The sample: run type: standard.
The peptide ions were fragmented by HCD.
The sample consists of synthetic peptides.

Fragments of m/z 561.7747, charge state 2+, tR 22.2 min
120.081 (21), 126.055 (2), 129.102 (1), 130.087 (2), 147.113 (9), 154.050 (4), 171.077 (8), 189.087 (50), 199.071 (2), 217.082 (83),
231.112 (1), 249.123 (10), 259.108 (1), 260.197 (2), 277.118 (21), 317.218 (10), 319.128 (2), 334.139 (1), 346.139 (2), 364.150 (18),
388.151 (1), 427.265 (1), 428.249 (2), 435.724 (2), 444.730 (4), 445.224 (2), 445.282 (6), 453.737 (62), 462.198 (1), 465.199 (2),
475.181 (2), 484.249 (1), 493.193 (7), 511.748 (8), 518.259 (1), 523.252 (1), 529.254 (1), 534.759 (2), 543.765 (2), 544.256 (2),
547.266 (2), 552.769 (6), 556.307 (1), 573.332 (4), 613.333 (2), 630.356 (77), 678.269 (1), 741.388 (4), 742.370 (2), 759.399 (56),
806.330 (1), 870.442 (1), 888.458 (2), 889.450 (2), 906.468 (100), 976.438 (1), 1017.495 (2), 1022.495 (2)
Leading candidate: SEFEGQQGLK
P(correct): 0.99
PTMs: none | Chemical formula: C48H75N13O18 | Calculated monoisotopic mass: 1121.5353 Da | Share of listed intensity explained: 92% | Neutral mass: 1121.535 Da | Order taken from the database: none
Annotated peaks: 120.081 = immonium F, 129.102 = y1-18, 130.087 = y1-17, 147.113 = y1, 189.087 = a2, 199.071 = b2-18, 217.082 = b2, 249.123 = int(EF-28), 259.108 = int(EF-18), 260.197 = y2, 277.118 = int(EF), 317.218 = y3, 334.139 = int(FEG), 346.139 = b3-18, 364.150 = b3, 427.265 = y4-18, 428.249 = y4-17, 444.730 = y8-18^2+, 445.224 = y8-17^2+, 453.737 = y8^2+, 462.198 = int(FEGQ), 465.199 = a4, 475.181 = b4-18, 493.193 = b4, 518.259 = y9^2+, 552.769 = precursor-18^2+, 556.307 = y5-17, 573.332 = y5, 613.333 = y6-17, 630.356 = y6, 678.269 = b6, 741.388 = y7-18, 742.370 = y7-17, 759.399 = y7, 806.330 = b7, 888.458 = y8-18, 906.468 = y8, 976.438 = b9, 1017.495 = y9-18